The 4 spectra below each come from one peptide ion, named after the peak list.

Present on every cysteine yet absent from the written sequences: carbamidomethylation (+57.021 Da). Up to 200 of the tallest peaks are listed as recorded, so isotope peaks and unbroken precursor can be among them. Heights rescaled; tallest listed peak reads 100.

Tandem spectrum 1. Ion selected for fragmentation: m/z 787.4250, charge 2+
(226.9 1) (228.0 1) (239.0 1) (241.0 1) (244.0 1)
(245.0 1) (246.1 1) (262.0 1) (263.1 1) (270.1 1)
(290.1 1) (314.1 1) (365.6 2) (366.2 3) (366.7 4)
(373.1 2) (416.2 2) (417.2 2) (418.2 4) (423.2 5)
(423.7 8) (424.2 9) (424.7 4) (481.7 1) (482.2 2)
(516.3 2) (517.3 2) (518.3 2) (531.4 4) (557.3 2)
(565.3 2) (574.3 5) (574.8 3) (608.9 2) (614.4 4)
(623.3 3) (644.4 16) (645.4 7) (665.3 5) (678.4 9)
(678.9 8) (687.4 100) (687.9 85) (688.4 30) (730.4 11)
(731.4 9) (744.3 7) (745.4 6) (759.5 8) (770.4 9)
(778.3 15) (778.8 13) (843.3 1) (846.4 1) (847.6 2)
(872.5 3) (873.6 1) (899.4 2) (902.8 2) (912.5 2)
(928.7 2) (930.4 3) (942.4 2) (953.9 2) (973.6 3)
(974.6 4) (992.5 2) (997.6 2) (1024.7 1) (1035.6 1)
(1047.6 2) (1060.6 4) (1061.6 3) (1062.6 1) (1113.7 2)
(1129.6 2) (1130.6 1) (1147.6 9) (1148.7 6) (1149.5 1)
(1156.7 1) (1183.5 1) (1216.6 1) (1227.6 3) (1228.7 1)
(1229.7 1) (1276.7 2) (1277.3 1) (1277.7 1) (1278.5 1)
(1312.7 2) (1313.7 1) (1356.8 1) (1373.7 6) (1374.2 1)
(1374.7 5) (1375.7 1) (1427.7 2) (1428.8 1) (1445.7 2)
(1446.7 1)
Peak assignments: 418.2 -> y3, 531.4 -> y4, 565.3 -> y10-H2O^2+, 574.3 -> y10^2+, 644.4 -> y5, 645.4 -> y5 isotope, 678.4 -> y12-H2O^2+, 687.4 -> y12^2+, 759.5 -> y6, 778.3 -> prec-H2O^2+, 872.5 -> y7, 873.6 -> y7 isotope, 930.4 -> b9, 973.6 -> y8, 1060.6 -> y9, 1061.6 -> y9 isotope, 1147.6 -> y10, 1148.7 -> y10 isotope, 1312.7 -> b12, 1313.7 -> b12 isotope, 1373.7 -> y12, 1427.7 -> b13, 1428.8 -> b13 isotope
Possible sequences:
1. SLPESSTLDILRDK: 0.99

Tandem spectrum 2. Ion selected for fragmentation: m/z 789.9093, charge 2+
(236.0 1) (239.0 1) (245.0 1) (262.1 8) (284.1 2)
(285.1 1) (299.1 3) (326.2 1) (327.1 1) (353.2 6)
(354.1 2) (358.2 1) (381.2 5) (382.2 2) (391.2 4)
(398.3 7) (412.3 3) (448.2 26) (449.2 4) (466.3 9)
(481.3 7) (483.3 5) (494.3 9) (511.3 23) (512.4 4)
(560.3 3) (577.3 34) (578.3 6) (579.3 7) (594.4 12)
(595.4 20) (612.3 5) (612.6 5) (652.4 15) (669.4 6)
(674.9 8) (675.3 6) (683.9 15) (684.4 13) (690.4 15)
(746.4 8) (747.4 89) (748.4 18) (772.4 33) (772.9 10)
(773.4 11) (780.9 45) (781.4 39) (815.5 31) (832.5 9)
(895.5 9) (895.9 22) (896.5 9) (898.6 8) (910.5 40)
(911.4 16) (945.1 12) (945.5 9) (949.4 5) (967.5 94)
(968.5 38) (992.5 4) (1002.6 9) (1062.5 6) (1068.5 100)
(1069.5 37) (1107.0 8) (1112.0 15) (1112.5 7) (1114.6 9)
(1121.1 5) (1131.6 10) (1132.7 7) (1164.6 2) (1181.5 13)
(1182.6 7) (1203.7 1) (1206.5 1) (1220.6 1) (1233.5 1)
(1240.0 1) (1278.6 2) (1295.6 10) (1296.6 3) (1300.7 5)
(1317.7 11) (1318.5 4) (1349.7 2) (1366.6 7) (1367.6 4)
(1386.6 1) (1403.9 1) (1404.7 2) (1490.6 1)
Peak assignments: 262.1 -> y2, 381.2 -> b4-NH3, 382.2 -> b4-NH3 isotope, 391.2 -> y3, 398.3 -> b4, 448.2 -> y4, 449.2 -> y4 isotope, 483.3 -> a5, 494.3 -> b5-NH3, 511.3 -> b5, 512.4 -> b5 isotope, 560.3 -> y5-NH3, 577.3 -> y5, 578.3 -> y5 isotope, 594.4 -> b6-H2O, 595.4 -> b6-NH3, 612.3 -> b6, 652.4 -> b7-NH3, 669.4 -> b7, 674.9 -> y13-H2O^2+, 683.9 -> y13^2+, 690.4 -> y6, 747.4 -> y7, 748.4 -> y7 isotope, 780.9 -> prec-H2O^2+, 815.5 -> b8-NH3, 832.5 -> b8, 910.5 -> y8, 911.4 -> y8 isotope, 949.4 -> y9-H2O, 967.5 -> y9, 968.5 -> y9 isotope, 1002.6 -> b10, 1068.5 -> y10, 1069.5 -> y10 isotope, 1114.6 -> b11-NH3, 1131.6 -> b11, 1132.7 -> b11 isotope, 1164.6 -> y11-NH3, 1181.5 -> y11, 1182.6 -> y11 isotope, 1295.6 -> y12, 1296.6 -> y12 isotope, 1300.7 -> b13-NH3, 1317.7 -> b13, 1318.5 -> b13 isotope, 1366.6 -> y13, 1367.6 -> y13 isotope, 1404.7 -> b14
Possible sequences:
1. VLANLTGYGLEGESR: 0.99

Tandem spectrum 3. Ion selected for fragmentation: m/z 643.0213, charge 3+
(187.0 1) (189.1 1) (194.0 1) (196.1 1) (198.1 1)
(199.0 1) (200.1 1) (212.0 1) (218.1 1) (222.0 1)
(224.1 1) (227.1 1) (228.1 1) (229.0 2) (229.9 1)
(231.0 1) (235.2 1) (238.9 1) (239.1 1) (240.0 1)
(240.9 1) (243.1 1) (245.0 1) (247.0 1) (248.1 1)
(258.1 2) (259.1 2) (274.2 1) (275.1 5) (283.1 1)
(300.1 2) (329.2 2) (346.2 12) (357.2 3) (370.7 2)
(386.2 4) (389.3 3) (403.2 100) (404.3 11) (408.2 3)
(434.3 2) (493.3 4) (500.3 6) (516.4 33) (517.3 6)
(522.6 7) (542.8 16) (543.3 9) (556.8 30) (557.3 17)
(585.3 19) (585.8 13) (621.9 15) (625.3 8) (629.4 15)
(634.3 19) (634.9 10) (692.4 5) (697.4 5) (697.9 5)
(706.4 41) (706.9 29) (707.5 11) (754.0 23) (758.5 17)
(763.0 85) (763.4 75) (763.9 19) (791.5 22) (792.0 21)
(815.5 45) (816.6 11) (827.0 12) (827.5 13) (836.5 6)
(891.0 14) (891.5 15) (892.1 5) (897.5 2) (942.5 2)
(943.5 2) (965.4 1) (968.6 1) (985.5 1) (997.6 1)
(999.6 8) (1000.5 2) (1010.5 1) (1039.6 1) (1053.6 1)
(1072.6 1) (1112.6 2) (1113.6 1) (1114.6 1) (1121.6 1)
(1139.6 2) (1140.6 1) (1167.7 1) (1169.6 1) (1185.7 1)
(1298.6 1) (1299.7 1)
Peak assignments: 275.1 -> y2, 346.2 -> y3, 357.2 -> b3, 386.2 -> y4-NH3, 403.2 -> y4, 404.3 -> y4 isotope, 408.2 -> y8^2+, 493.3 -> y10^2+, 500.3 -> b9^2+, 516.4 -> y5, 517.3 -> y5 isotope, 556.8 -> b10^2+, 585.3 -> b5 or b11^2+, 629.4 -> y6, 697.4 -> b13-H2O^2+, 706.4 -> b13^2+, 754.0 -> b14-H2O^2+, 758.5 -> y7, 763.0 -> b14^2+, 791.5 -> b15^2+, 815.5 -> y8, 816.6 -> y8 isotope, 827.0 -> b16^2+, 891.0 -> b17^2+, 942.5 -> b8, 999.6 -> b9, 1000.5 -> b9 isotope
Possible sequences:
1. TVREVVEEGLGEILGAQK: 0.99

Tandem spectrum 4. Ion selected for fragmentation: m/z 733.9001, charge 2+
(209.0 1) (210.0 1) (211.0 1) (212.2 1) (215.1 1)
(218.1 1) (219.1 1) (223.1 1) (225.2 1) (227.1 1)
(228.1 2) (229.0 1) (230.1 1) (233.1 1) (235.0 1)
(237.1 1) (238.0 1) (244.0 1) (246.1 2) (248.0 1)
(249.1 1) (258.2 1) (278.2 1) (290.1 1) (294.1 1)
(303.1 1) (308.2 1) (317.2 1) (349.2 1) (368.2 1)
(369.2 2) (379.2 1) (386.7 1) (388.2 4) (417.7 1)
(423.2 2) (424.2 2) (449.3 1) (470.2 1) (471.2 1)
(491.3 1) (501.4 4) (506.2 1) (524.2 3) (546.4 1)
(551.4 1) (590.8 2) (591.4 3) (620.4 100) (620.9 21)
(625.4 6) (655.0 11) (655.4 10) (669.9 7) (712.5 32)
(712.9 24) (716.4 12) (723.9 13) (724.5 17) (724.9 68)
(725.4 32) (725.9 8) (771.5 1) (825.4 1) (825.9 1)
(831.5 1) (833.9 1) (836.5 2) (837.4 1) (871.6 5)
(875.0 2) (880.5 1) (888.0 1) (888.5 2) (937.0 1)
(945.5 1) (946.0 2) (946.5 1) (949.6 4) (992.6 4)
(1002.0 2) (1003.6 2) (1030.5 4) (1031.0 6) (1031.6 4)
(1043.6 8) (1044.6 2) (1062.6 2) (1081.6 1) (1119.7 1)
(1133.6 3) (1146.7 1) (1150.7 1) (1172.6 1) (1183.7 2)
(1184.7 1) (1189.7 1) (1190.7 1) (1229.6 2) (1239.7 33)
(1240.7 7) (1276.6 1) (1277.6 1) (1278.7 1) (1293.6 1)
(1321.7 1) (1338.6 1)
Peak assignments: 246.1 -> y2, 388.2 -> y4, 501.4 -> y5, 620.4 -> y12^2+, 669.9 -> y13^2+, 724.5 -> y7-H2O, 724.9 -> prec-H2O^2+, 836.5 -> b8-NH3, 837.4 -> b8-NH3 isotope, 871.6 -> y8, 949.6 -> b9-NH3, 1043.6 -> y10, 1044.6 -> y10 isotope, 1133.6 -> b11-NH3, 1239.7 -> y12, 1240.7 -> y12 isotope
Possible sequences:
1. QVPVGDEQILAAAR: 0.99

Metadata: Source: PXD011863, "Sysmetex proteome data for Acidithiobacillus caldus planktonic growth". This one is from Acidithiobacillus caldus. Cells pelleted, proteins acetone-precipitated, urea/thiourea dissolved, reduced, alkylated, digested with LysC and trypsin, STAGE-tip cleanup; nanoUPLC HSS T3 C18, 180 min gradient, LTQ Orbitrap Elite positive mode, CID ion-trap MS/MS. Peptides were produced with trypsin as the protease. Measured on LTQ Orbitrap Elite. The fragment scans are low resolution (about ±0.5 m/z).